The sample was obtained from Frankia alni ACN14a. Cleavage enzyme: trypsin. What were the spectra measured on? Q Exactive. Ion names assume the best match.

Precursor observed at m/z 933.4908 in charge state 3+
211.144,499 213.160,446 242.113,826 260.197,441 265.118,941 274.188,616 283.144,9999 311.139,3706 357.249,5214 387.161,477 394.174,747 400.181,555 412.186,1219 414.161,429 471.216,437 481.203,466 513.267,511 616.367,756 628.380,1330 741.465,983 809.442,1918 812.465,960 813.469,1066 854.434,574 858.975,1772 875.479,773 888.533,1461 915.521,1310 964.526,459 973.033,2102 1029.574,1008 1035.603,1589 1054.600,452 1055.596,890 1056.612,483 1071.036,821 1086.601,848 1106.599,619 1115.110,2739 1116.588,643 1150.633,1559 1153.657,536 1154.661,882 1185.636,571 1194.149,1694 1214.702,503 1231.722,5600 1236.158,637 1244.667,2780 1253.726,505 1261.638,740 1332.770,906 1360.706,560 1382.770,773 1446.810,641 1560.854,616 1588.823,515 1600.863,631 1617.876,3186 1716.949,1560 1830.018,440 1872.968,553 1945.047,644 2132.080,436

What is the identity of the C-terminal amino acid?
Residue: lysine (K).

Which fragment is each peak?
211.14 is int. PL | 213.16 is int. IV | 260.20 is y2+ | 265.12 is int. YT | 283.14 is a2+ | 311.14 is b2+ | 357.25 is y3+ | 387.16 is int. GNNT | 394.17 is b3-H2O+ | 400.18 is int. GNLD | 412.19 is b3+ | 481.20 is b4-H2O+ | 616.37 is y10++ | 628.38 is y5+ | 741.47 is y6+ | 809.44 is y14++ | 858.98 is y15++ | 888.53 is y7+ | 915.52 is y16++ | 964.53 is y17-NH3++ | 973.03 is y17++ | 1029.57 is y18++ | 1035.60 is y8+ | 1086.60 is y19++ | 1106.60 is y20-NH3++ | 1115.11 is y20++ | 1150.63 is y21++ | 1185.64 is y22-NH3++ | 1194.15 is y22++ | 1214.70 is y10-NH3+ | 1231.72 is y10+ | 1236.16 is y23-NH3++ | 1244.67 is y23++ | 1261.64 is b23-NH3++ | 1332.77 is y11+ | 1446.81 is y12+ | 1560.85 is y13+ | 1600.86 is y14-NH3+ | 1617.88 is y14+ | 1716.95 is y15+ | 1830.02 is y16+ | 1945.05 is y17+

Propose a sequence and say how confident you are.
FYTSAGNLDIVGNNTPVFFIRDPLK
Certainty: almost certain, 99%
Alternatives: nothing close

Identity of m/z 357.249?
m/z 357.249, ion y3+, the last 3 residues (PLK), charge 1+.